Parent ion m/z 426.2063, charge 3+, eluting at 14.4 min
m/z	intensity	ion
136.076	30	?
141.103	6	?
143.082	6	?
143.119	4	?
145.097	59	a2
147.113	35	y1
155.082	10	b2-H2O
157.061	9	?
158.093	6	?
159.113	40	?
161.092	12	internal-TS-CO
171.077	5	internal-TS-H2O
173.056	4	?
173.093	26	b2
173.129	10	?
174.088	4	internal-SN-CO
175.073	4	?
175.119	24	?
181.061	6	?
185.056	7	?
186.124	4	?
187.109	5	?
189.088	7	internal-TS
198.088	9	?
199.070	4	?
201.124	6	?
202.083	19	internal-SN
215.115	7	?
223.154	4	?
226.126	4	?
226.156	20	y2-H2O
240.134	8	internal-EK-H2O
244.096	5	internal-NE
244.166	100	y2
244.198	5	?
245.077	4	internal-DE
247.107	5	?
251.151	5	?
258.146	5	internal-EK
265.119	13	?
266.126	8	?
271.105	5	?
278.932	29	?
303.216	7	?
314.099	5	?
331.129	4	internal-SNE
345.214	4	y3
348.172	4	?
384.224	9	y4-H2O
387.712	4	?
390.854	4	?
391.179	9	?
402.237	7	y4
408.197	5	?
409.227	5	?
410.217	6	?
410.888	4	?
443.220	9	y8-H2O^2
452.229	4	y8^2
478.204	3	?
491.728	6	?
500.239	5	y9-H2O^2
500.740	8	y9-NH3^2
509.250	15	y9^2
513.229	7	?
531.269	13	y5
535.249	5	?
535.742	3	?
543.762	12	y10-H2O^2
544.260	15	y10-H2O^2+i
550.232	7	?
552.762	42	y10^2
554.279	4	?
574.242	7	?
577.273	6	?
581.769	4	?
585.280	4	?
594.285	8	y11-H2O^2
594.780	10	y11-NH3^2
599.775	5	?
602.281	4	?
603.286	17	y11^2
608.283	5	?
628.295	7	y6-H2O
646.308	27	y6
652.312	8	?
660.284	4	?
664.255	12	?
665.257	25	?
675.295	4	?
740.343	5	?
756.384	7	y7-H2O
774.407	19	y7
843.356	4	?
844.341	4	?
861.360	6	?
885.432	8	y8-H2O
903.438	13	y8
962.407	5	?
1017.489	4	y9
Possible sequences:
- ATSNEKDEGTPK	0.99
Mods: none; Elemental formula: C51H85N15O23; Monoisotopic mass: 1275.5943 Da; Error: +2.2 ppm; Cleavages seen: 11 of 11; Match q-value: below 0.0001; Precursor neutral mass: 1275.597 Da; Residues whose order the peaks leave open: none

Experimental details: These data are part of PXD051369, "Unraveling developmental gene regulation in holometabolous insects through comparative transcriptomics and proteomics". Sample origin: Bombyx mori. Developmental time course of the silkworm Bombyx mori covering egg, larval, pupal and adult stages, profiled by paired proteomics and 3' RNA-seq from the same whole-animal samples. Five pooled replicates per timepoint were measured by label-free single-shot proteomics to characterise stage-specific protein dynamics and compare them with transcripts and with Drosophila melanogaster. Conditions of this sample: material: whole animal; time: pupa, day 3 post-pupation; stage: pupa. The digestion used trypsin. Fragmentation: HCD; instrument: Orbitrap Exploris 480.